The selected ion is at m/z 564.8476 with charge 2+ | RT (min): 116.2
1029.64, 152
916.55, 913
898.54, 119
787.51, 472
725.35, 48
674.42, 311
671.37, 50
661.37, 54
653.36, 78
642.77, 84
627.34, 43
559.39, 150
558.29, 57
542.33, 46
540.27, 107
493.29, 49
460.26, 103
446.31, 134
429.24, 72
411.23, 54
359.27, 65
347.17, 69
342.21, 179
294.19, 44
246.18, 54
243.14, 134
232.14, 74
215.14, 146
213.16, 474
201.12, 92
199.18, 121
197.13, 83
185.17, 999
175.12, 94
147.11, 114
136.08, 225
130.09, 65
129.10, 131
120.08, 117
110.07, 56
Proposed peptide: VLEIDLSLVK
Estimated confidence: very high
Alternative assignments: none
From protein: Protein FAM91A1 (FAM91A1, Q658Y4)
Measured neutral mass: 1127.681 Da
Order taken from the database: none
Peak assignments: y1 147.11 | y2 246.18 | y3 359.27 | y4 446.31 | y5 559.39 | y6 674.42 | y7 787.51 | y8 916.55 | y9 1029.64 | b2 213.16 | b3 342.21 | y1-H2O 129.10 | y1-NH3 130.09 | y8-H2O 898.54 | a2 185.17 | internal-LS 201.12 | internal-LE-CO 215.14 | internal-LE 243.14 | internal-IDLS 429.24

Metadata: Taxonomy: Homo sapiens. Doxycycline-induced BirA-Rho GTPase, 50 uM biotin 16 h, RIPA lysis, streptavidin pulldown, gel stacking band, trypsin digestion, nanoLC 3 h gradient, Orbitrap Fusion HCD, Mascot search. The sample: material: immortalized podocytes, streptavidin pulldown; treatment: BioID bait Rac1; genotype: nucleotide-free mutant. The protein sample was treated with trypsin for digestion. Recorded on Orbitrap Fusion.